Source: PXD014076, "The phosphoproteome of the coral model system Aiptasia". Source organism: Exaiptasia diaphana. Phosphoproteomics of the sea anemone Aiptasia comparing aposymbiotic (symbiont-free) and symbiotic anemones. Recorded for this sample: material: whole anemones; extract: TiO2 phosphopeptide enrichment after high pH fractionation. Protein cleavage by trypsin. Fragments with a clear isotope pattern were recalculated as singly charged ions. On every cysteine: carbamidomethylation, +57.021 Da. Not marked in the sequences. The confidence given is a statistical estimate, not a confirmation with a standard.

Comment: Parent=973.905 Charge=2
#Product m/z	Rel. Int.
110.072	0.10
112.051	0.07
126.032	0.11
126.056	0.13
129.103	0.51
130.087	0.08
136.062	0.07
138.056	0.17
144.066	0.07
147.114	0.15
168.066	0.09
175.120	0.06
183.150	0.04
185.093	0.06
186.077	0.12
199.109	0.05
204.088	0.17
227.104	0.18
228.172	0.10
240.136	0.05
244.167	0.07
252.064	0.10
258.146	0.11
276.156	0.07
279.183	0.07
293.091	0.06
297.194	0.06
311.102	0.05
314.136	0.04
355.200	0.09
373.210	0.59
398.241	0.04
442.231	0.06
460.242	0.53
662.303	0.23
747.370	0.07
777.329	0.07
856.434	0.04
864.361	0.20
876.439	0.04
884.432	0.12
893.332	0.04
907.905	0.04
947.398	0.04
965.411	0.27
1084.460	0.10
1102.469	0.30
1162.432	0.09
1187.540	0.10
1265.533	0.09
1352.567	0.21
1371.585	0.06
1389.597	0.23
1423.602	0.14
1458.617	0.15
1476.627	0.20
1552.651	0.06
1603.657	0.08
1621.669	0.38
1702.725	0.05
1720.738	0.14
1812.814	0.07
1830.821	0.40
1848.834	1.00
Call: KVS[Phospho]EASYHTSDSDSPEK
Assignment confidence: near certain, 99%
Modifications: phosphorylation on S3
Formula: C77H120N21O36P
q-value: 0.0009
From protein: START domain-containing protein (A0A913YAM3)
Organism: Exaiptasia diaphana
Order taken from the database: K1-V2, S12-D13
Peak identities: immonium H 110.07; y1-18 129.10; y1-17 130.09; y1 147.11; SP internal 185.09; PE-28 internal 199.11; PE internal 227.10; b2 228.17; y2-18 258.15; y2 276.16; b3-98 297.19; SPE internal 314.14; y3-18 355.20; y3 373.21; y4-18 442.23; y4 460.24; y6 662.30; b7-98 747.37; y7 777.33; y8 864.36; b8-98 884.43; y9-18 947.40; y9 965.41; y10-18 1084.46; y10 1102.47; b11-98 1187.54; y11 1265.53; y12 1352.57; b13-98 1389.60; y13 1423.60; b14-98 1476.63; y14 1552.65; y15-98 1621.67; b16-98 1702.73; y16-98 1720.74